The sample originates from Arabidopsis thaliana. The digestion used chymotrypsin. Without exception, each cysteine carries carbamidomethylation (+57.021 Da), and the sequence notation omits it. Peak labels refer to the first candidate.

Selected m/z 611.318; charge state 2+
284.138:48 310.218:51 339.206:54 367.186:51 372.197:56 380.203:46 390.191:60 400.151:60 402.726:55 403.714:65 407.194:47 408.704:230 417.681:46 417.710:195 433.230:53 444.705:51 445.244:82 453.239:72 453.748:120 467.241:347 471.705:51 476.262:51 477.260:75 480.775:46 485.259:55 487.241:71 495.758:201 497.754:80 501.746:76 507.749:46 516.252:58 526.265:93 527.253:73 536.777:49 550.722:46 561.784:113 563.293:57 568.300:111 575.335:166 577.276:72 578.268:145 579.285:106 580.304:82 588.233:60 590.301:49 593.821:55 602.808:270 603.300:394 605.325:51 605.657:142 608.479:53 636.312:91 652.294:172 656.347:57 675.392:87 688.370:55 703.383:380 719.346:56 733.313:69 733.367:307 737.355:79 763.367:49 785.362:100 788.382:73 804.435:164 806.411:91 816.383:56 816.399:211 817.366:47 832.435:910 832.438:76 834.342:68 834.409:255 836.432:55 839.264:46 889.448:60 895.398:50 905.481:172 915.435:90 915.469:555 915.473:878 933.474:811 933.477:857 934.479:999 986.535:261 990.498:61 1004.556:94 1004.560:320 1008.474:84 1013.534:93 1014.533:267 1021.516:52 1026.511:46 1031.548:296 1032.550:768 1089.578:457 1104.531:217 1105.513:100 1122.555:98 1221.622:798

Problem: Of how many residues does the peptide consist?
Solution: Length: 12 residues.

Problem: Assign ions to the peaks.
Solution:
m/z 390.191: y4
m/z 1122.555: y11
m/z 561.784: y11²⁺
m/z 310.218: b3
m/z 575.335: b5
m/z 703.383: b7
m/z 832.435: b8
m/z 933.477: b9
m/z 467.241: b9²⁺
m/z 1032.550: b10
m/z 1089.578: b11
m/z 895.398: y9-NH3
m/z 1008.474: y10-NH3
m/z 1104.531: y11-H2O
m/z 1105.513: y11-NH3
m/z 915.469: b9-H2O
m/z 1014.533: b10-H2O
m/z 536.777: b11-NH3²⁺
m/z 675.392: a7
m/z 804.435: a8
m/z 905.481: a9
m/z 1004.556: a10
m/z 602.808: precursor-NH3²⁺
m/z 1221.622: precursor
m/z 339.206: int PLQ
m/z 476.262: int PLQH
m/z 934.479: b9 iso1

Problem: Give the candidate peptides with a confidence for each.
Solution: VPLQHGAETVGN
How sure: very high, 99%

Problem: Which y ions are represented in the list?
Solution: y4 and y11.

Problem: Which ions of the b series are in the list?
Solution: b3, b5, b7, b8, b9, b10 and b11.

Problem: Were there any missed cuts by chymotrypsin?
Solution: After L3; 1 in total.

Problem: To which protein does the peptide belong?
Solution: Serine/threonine-protein phosphatase BSU1 (BSU1, Q9LR78), residues 424 to 435 (other genes whose proteins hold it: 2).